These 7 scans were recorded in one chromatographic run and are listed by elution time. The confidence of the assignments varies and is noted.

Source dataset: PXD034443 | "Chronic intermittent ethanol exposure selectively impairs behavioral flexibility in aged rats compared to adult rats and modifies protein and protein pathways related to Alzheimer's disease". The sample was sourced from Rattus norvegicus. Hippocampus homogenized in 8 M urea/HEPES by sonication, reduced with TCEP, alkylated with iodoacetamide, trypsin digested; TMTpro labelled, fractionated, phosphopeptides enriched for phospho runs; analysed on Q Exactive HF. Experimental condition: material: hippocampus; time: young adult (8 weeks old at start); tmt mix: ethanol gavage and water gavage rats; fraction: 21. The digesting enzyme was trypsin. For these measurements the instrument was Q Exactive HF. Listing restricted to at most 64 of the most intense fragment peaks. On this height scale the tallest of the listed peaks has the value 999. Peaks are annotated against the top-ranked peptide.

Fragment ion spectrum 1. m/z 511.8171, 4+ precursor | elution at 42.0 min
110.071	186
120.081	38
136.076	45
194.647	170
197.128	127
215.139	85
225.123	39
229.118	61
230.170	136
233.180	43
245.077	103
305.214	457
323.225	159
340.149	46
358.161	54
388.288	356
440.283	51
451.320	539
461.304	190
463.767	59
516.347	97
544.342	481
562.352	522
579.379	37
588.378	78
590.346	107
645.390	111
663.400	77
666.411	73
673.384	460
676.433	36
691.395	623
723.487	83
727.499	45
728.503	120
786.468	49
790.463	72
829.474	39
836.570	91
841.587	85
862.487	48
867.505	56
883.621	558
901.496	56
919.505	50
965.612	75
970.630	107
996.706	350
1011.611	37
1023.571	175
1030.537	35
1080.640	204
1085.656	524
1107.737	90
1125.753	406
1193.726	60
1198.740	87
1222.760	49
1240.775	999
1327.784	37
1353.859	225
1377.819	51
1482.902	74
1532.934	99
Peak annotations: y5 at 1240.775 | b3 at 691.395 | y2 at 883.621 | y1 at 451.320 | b2 at 562.352 | b2-H2O at 544.342 | b3-H2O at 673.384 | cleaved tag at 305.214 | y4 at 1125.753 | y3 at 996.706 | y6 at 1353.859 | int(DE) at 245.077 | y4-H2O at 1107.737 | a3 at 663.400 | y7 at 1482.902 | int(K(+304.21)ELD) at 790.463 | int(LD) at 229.118 | b5-H2O at 901.496 | int(ELD) at 358.161 | b5 at 919.505 | b4-H2O at 786.468 | y5-H2O at 1222.760 | int(ELD-H2O) at 340.149 | b6-H2O at 1030.537
Hits:
#1 EK(+304.21)ELDELK(+304.21)K(+304.21) [99%]
PTMs: a TMTpro tag on K2, a TMTpro tag on K8 and a TMTpro tag on K9
Formula: C73[13C]21H161N15[15N]6O27
Calculated monoisotopic mass: 2043.2397 Da
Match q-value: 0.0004

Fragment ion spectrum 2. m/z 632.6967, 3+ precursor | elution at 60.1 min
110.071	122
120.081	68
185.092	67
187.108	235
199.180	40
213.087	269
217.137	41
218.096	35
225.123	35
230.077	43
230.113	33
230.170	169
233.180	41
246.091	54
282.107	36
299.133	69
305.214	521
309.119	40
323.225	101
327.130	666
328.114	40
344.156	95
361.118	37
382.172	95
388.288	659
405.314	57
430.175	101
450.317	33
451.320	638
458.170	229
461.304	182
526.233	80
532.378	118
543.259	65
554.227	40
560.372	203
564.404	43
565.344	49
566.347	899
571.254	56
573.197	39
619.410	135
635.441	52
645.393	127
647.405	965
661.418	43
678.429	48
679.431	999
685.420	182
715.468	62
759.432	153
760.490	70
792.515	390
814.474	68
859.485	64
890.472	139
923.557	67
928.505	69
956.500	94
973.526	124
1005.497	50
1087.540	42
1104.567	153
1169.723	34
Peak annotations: y3 at 679.431 | b3 at 647.405 | y2 at 566.347 | int(PDN) at 327.130 | y1 at 451.320 | cleaved tag at 305.214 | y4 at 792.515 | int(PD) at 213.087 | a2 at 187.108 | int(PDNM) at 458.170 | b7 at 1104.567 | int(K(+304.21)PDN) at 759.432 | a3 at 619.410 | int(K(+304.21)PD) at 645.393 | b6 at 973.526 | int(VK(+304.21)) at 532.378 | b6-NH3 at 956.500 | int(PD-CO) at 185.092 | y5 at 923.557 | b5 at 859.485 | int(PDNML) at 571.254 | int(NM) at 246.091 | int(DN) at 230.077 | y3-H2O at 661.418 | b7-NH3 at 1087.540 | int(DNM) at 361.118 | int(NM-CO) at 218.096
Hits:
#1 DVK(+304.21)PDNMLLDK(+304.21) [99%]
PTMs: a TMTpro tag on K3 and a TMTpro tag on K11
Formula: C71[13C]14H144N16[15N]4O25S
Calculated monoisotopic mass: 1895.0683 Da
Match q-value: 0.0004

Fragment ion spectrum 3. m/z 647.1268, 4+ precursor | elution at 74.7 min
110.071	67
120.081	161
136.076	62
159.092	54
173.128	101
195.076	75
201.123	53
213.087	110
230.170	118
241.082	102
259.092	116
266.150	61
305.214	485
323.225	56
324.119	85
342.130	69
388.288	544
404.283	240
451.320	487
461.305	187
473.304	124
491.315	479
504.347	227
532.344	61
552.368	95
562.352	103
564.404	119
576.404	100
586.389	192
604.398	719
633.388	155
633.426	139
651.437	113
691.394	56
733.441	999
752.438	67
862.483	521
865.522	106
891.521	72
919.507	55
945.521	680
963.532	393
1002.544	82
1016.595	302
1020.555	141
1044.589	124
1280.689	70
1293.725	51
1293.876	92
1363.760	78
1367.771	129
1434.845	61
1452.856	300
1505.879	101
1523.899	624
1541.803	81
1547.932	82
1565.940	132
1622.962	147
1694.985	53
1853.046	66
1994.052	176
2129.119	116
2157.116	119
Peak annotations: b4 at 733.441 | b3 at 604.398 | b6-H2O at 945.521 | y8 at 1523.899 | b5 at 862.483 | y1 at 451.320 | cleaved tag at 305.214 | b2 at 491.315 | b6 at 963.532 | y7 at 1452.856 | b1 at 404.283 | int(AK(+304.21)) at 504.347 | b3-H2O at 586.389 | int(AK(+304.21)E) at 633.388 | y9 at 1622.962 | y6 at 1020.555 | y3 at 633.426 | b9 at 1565.940 | b7-H2O at 1044.589 | b2-H2O at 473.304 | y2 at 564.404 | int(EE) at 259.092 | int(K(+304.21)E) at 562.352 | int(EE-H2O) at 241.082 | y8-H2O at 1505.879 | int(SI-CO) at 173.128 | a3 at 576.404 | y6-H2O at 1002.544 | b9-H2O at 1547.932 | y11 at 1853.046 | y7-H2O at 1434.845 | int(K(+304.21)EE) at 691.394 | b10 at 1694.985 | int(SI) at 201.123
Hits:
#1 (+304.21)-VSIEETVAK(+304.21)EEES(-18.01)LK(+304.21) [40%]
#2 (+304.21)-VSIEETVAK(+304.21)EE(-18.01)ESLK(+304.21) [25%]
#3 (+304.21)-VSIEETVAK(+304.21)EEE(-18.01)SLK(+304.21) [15%]
#4 (+304.21)-VSIEETVAK(+304.21)E(-18.01)EESLK(+304.21) [5%]

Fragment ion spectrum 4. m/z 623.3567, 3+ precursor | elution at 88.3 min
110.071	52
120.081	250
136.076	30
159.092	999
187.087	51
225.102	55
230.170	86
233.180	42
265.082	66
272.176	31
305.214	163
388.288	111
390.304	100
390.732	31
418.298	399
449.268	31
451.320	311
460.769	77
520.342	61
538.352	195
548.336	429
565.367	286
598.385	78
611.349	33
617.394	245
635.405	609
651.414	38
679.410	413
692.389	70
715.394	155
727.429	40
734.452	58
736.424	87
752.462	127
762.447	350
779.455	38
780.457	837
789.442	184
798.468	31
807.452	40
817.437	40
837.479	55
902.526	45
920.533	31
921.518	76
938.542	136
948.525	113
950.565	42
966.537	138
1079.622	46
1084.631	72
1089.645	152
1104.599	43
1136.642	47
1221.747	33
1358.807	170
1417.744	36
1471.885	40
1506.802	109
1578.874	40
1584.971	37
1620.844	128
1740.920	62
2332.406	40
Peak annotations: nothing assigned
Hits: none found

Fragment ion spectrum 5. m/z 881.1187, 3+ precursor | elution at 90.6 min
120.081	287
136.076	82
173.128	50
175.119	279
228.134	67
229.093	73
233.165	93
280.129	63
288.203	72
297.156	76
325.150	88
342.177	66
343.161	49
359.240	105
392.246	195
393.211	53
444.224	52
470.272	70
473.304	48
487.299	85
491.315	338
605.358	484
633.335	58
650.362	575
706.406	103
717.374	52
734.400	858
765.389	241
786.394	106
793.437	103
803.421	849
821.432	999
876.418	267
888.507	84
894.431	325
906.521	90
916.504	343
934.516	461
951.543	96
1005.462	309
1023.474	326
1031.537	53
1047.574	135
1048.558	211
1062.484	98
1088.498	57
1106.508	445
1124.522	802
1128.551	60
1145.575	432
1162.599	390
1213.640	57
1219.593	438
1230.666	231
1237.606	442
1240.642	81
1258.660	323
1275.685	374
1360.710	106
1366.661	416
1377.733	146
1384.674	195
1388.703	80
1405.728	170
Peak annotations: nothing assigned
Hits: unknown

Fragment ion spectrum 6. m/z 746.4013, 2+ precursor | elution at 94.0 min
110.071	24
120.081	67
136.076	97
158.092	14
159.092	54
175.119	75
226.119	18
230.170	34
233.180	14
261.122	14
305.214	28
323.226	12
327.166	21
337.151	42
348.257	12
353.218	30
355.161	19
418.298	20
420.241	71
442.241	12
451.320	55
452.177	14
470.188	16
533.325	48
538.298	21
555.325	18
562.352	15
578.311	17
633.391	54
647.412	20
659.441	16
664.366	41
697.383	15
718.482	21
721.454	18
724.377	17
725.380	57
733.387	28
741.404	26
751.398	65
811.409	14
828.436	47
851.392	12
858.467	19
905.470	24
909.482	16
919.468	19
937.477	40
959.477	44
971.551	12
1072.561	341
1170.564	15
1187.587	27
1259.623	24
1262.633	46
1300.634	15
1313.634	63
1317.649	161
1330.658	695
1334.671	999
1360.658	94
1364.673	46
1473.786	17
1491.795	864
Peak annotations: p at 1491.795 | y9 at 1072.561 | y1 at 175.119 | b1 at 420.241 | b4 at 751.398 | imm(W) at 159.092 | b2 at 533.325 | y7 at 828.436 | y8 at 959.477 | b3 at 664.366 | b5 at 937.477 | cleaved tag at 305.214 | b4-H2O at 733.387 | y6 at 741.404 | y5-NH3 at 538.298 | b5-H2O at 919.468 | y5 at 555.325 | y6-NH3 at 724.377 | a5 at 909.482 | y1-NH3 at 158.092 | y7-NH3 at 811.409 | y4 at 442.241
Hits:
#1 (+304.21)-DLMSWIN(-17.03)GIR [70%]

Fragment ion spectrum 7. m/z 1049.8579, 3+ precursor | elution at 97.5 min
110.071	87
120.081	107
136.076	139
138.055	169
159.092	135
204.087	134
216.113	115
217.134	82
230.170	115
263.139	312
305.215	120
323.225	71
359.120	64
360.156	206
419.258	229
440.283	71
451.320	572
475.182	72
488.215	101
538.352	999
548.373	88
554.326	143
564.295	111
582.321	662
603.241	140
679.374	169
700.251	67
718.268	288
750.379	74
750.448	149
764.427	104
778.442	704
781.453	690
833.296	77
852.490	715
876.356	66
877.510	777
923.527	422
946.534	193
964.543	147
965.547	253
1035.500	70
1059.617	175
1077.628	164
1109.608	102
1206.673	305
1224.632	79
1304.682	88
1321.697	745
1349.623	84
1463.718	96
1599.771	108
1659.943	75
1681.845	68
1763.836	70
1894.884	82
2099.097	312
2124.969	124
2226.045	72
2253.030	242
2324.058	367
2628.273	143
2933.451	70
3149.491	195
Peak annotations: nothing assigned
Hits: none found